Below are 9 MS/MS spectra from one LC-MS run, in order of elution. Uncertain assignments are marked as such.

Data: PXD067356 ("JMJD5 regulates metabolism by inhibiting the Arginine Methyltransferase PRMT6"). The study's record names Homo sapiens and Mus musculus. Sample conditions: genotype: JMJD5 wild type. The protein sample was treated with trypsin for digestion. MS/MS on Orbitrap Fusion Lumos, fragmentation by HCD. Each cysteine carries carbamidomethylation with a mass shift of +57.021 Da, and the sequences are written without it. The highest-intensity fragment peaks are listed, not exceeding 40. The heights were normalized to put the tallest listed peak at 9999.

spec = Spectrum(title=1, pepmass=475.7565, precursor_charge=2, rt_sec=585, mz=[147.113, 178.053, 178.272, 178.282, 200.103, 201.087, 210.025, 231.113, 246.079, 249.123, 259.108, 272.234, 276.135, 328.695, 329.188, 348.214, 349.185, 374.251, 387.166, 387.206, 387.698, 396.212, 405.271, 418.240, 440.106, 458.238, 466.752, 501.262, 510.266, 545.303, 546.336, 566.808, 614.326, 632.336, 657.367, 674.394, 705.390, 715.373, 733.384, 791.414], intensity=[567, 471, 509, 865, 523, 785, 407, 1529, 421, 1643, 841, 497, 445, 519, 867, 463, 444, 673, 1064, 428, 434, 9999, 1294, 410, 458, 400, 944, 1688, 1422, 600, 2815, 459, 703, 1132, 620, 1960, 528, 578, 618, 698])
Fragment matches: y1 +K = 147.11, y3 +AR = 374.25, y5 +AT = 546.34, y6 +Q = 674.39, y6-NH3 = 657.37, y6-H2O 2+ = 328.70, y6-NH3 2+ = 329.19, b2-H2O = 259.11, b3-H2O = 387.17, a2 = 249.12, prec-H2O 2+ = 466.75
Peptide call: EFQATARK
Chance of being right: 98%
Modifications: none; Calculated monoisotopic mass: 949.4981 Da; Bonds covered: 4 of 7; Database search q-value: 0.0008

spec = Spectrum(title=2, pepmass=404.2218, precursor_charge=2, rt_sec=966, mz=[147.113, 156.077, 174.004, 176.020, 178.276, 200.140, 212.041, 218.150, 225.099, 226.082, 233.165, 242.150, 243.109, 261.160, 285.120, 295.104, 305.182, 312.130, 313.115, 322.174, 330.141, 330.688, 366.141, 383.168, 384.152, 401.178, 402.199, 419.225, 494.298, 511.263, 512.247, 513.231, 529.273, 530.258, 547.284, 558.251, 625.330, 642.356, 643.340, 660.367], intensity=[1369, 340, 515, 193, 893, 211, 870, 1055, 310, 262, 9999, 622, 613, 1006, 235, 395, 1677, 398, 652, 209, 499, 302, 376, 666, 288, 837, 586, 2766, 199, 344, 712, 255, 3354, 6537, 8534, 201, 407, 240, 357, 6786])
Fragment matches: y1 +K = 147.11, y2 +A = 218.15, y3 +S = 305.18, y4 +N = 419.23, y5 +Q = 547.28, y6 +L = 660.37, y6 2+ = 330.69, b2 +FL = 261.16, y2-H2O = 200.14, y4-NH3 = 402.20, y5-H2O = 529.27, y5-NH3 = 530.26, y6-H2O = 642.36, y6-NH3 = 643.34, y6-NH3 2+ = 322.17, a2 = 233.17, int LQ = 242.15, int QN = 243.11, int QNS-H2O = 312.13, int QNS = 330.14, int QNSA = 401.18
Peptide call: FLQNSAK
Chance of being right: 99%
Modifications: none; Calculated monoisotopic mass: 806.4287 Da; Bonds covered: 6 of 6; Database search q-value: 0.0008

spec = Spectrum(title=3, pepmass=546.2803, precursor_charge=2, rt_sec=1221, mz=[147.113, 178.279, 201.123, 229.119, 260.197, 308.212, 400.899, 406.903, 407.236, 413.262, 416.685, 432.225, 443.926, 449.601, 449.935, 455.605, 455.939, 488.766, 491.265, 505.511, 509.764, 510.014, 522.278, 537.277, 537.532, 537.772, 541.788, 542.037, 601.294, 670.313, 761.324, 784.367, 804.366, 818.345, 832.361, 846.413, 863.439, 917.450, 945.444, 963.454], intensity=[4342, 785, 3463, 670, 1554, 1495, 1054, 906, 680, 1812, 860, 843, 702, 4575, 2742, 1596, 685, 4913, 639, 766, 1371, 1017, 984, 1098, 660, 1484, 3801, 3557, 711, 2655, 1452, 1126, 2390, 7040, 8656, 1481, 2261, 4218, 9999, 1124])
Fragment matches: y1 +K = 147.11, y2 +L = 260.20, y4 +CA = 491.27, y7 +SRE = 863.44, y7 2+ = 432.23, y8 2+ +I = 488.77, b2 +DI = 229.12, b5 +SRE = 601.29, b6 +C = 761.32, b7 +A = 832.36, b7 2+ = 416.69, b8 +L = 945.44, y7-NH3 = 846.41, a2 = 201.12, a7 = 804.37, a8 = 917.45, prec-H2O 2+ = 537.28, prec-NH3 2+ = 537.77
Peptide call: DISRECALK
Chance of being right: 99%
Modifications: only the fixed ones; Calculated monoisotopic mass: 1090.5441 Da; Bonds covered: 6 of 8; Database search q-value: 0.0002

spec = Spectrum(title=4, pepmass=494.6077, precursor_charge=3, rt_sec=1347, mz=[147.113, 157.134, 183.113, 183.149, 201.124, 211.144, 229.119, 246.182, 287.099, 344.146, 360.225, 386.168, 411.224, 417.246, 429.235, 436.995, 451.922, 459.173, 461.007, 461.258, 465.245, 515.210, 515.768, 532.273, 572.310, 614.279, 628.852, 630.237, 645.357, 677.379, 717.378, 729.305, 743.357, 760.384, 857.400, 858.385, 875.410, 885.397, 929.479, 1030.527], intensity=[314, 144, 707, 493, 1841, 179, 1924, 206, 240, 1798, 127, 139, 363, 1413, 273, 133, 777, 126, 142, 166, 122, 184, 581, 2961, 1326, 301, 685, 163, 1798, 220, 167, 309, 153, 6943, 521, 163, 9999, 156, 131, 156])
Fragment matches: y1 +K = 147.11, y8 = 929.48, y8 2+ = 465.25, y9 +T = 1030.53, y9 2+ = 515.77, y10 2+ +L = 572.31, y11 2+ +I = 628.85, y12 2+ +P = 677.38, y12 3+ = 451.92
Peptide call: AGPILTNTNRAPEK
Chance of being right: 90%
Modifications: none; Calculated monoisotopic mass: 1480.7998 Da; Bonds covered: 6 of 13; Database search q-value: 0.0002; Protein match: Intermembrane lipid transfer protein VPS13B (VPS13B, Q7Z7G8); Position in protein: 3370-3383; Taxon: Homo sapiens
Likely interfering peptide: IDDIDGNVK (2+), giving b2 = 229.12, y2 = 246.18, b3 = 344.15, y3 = 360.23, y4 = 417.25, y5 = 532.27, y6 = 645.36, y7 = 760.38, y8 = 875.41

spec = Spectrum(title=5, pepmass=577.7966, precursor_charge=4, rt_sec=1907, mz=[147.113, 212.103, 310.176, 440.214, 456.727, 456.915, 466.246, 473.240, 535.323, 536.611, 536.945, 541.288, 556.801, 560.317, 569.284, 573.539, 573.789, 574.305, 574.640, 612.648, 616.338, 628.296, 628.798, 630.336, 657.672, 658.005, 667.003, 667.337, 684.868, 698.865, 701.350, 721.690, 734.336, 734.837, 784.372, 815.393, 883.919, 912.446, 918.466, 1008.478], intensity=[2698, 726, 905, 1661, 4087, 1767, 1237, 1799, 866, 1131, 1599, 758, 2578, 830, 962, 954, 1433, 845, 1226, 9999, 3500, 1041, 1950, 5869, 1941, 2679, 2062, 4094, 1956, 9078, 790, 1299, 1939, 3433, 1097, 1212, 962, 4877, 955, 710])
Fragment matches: y1 +K = 147.11, y2 +Y = 310.18, y3 +Y = 473.24, y5 +LD = 701.35, y6 +N = 815.39, y7 +P = 912.45, y7 2+ = 456.73, b9 2+ = 556.80, b10 2+ +F = 630.34, b11 2+ +H = 698.87, b11 3+ = 466.25, b13 3+ +PN = 536.61, b14 3+ +L = 574.31, b15 2+ +D = 918.47, b15 3+ = 612.65, b16 3+ +Y = 667.00, prec-NH3 4+ = 573.54, int NP = 212.10, int PNLD = 440.21, b13 3+ iso1 = 536.95, prec-NH3 4+ iso1 = 573.79, b14 3+ iso1 = 574.64, b16 3+ iso1 = 667.34
Peptide call: RNPRPVTYQFHPNLDYYK
Chance of being right: 99%
Modifications: none; Calculated monoisotopic mass: 2307.1549 Da; Bonds covered: 9 of 17; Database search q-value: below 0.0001; Protein match: TBC1 domain family member 5 (TBC1D5, Q92609); Position in protein: 416-433; Taxon: Homo sapiens

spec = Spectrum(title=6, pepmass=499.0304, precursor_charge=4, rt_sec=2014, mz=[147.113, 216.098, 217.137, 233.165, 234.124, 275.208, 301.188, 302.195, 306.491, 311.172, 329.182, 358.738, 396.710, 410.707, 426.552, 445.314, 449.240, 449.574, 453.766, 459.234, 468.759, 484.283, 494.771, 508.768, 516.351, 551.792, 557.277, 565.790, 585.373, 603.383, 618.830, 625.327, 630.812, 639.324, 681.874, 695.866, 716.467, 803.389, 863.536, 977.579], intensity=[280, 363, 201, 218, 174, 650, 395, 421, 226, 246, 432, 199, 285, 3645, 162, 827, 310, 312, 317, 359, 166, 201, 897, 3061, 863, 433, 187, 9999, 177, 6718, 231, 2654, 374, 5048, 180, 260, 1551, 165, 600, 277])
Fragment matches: y1 +K = 147.11, y2 +K = 275.21, y4 +GL = 445.31, y5 +A = 516.35, y6 +S = 603.38, y6 2+ = 302.20, y7 +I = 716.47, y7 2+ = 358.74, y8 +F = 863.54, y9 +N = 977.58, b7 2+ = 410.71, b8 2+ +P = 459.23, b8 3+ = 306.49, b9 2+ +V = 508.77, b10 2+ +N = 565.79, b11 2+ +F = 639.32, b11 3+ = 426.55, b12 2+ +I = 695.87, y6-H2O = 585.37, b10-NH3 2+ = 557.28, b11-NH3 2+ = 630.81, prec-NH3 4+ = 494.77, int SAG = 216.10, int PVN = 311.17, int ISAG = 329.18
Peptide call: RARDYSAPVNFISAGLKK
Chance of being right: 99%
Modifications: none; Calculated monoisotopic mass: 1992.0905 Da; Bonds covered: 10 of 17; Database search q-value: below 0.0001

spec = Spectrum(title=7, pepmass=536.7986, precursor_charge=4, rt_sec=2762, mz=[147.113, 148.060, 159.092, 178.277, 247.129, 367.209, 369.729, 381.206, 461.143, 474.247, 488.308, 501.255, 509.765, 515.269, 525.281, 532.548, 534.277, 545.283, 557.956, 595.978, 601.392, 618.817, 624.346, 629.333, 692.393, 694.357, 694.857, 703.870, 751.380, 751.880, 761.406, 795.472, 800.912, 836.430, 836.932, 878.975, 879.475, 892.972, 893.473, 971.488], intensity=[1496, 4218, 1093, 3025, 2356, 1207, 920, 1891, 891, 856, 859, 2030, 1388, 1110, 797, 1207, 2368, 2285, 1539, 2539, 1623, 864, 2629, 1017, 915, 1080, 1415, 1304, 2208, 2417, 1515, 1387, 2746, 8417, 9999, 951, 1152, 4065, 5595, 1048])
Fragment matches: y1 +K = 147.11, y4 +EVL = 488.31, y5 +L = 601.39, y6 2+ +H = 369.73, y7 +G = 795.47, y12 2+ = 692.39, b5 = 624.35, b6 +H = 761.41, b6 2+ = 381.21, b7 2+ +W = 474.25, b8 2+ +A = 509.77, b9 2+ +A = 545.28, b10 2+ +F = 618.82, b12 2+ +LG = 703.87, b13 3+ +H = 515.27, b15 3+ +LE = 595.98, b4-H2O 2+ = 247.13, b8-NH3 2+ = 501.26, prec-NH3 4+ = 532.55, imm. W = 159.09
Peptide call: ERQPLHWAAFLGHLEVLK
Chance of being right: 99%
Modifications: none; Calculated monoisotopic mass: 2143.1691 Da; Bonds covered: 12 of 17; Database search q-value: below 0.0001

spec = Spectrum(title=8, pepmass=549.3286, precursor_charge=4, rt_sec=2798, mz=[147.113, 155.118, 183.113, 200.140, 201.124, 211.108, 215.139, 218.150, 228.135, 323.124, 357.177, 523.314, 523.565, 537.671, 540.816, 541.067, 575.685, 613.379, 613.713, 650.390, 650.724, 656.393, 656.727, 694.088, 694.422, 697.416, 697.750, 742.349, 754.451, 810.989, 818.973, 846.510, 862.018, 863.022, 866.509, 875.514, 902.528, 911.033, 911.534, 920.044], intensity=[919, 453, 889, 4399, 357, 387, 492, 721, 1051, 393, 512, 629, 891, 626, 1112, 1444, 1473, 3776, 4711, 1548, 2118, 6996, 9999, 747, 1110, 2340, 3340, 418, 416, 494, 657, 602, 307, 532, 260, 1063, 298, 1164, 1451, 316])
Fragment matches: y1 +K = 147.11, y2 +A = 218.15, y14 3+ = 537.67, y15 2+ +N = 863.02, y15 3+ = 575.69, y16 3+ +L = 613.38, y17 3+ +E = 656.39, y18 3+ +L = 694.09, b2 +NL = 228.14, b3 +E = 357.18, y2-NH3 = 201.12, b2-NH3 = 211.11, a2 = 200.14, y16 3+ iso1 = 613.71, y17 3+ iso1 = 656.73, y18 3+ iso1 = 694.42
Peptide call: NLELNGLILRERDLTILAK
Chance of being right: 90%
Modifications: none; Calculated monoisotopic mass: 2193.2845 Da; Bonds covered: 7 of 18; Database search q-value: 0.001; Protein match: Centrosomal protein of 78 kDa (CEP78, Q5JTW2); Position in protein: 124-142; Taxon: Homo sapiens

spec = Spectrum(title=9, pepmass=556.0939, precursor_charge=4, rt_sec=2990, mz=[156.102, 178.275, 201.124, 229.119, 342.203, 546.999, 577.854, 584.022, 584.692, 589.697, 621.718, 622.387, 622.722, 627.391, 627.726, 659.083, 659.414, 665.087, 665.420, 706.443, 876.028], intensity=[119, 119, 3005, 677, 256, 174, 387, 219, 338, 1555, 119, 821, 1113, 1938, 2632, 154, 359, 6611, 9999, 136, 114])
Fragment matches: y10 2+ = 577.85, y15 3+ = 589.70, y16 3+ +L = 627.39, y17 3+ +I = 665.09, b2 +DI = 229.12, b3 +I = 342.20, a2 = 201.12, y16 3+ iso1 = 627.73, y17 3+ iso1 = 665.42
Peptide call: DIILPFRVIPLVREVGRTK
Chance of being right: 60%